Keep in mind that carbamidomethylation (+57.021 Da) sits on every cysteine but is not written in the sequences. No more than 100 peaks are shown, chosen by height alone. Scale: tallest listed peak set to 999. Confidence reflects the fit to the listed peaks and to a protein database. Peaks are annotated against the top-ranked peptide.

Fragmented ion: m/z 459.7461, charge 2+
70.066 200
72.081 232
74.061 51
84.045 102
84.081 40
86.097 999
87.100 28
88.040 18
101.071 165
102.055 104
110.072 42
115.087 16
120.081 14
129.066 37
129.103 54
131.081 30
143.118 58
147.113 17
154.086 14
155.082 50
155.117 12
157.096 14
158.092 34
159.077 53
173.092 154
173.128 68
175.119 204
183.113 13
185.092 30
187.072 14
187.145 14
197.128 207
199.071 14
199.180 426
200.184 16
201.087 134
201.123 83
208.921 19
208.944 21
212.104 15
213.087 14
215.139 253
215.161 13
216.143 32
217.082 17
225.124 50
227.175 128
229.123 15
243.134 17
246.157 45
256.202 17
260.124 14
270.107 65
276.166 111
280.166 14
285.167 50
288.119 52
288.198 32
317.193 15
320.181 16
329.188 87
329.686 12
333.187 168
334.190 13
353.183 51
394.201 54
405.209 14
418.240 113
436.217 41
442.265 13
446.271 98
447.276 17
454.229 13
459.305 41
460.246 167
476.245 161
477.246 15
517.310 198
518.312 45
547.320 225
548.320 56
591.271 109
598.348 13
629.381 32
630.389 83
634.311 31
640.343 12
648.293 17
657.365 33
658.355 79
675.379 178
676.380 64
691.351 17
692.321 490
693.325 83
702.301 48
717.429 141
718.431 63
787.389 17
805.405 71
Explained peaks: imm. L/I at 86.097, y6 at 692.321, a2 at 199.180, y1 at 175.119, y4 at 476.245, b2 at 227.175, y2 at 276.166, y5 at 591.271, imm. E at 102.055, imm. E-H2O at 84.045, y6 isotope at 693.325, y7 at 805.405, y7-H2O++ at 394.201, imm. T at 74.061, y1-NH3 at 158.092, imm. L/I isotope at 87.100, imm. D at 88.040, y7-H2O at 787.389, a2 isotope at 200.184, y4 isotope at 477.246, y3 at 405.209
Ranked matches: {"LLTDAETR": "probable"}
Mass error: -4.5 ppm
Intensity explained: 41%
Backbone bonds with an ion: 7 of 7
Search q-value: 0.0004
Observed mass: 917.478 Da
Probable co-eluting peptide: AESIVTAAR/2 at m/z 459.26, with b2 at 201.087, y2 at 246.157, b3 at 288.119, y3 at 317.193, y4 at 418.240, y5 at 517.310, y6 at 630.389

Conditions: Sample origin: Amycolatopsis mediterranei S699. Recorded for this sample: material: cells. Proteins were cut into peptides with trypsin. For these measurements the instrument was Q Exactive.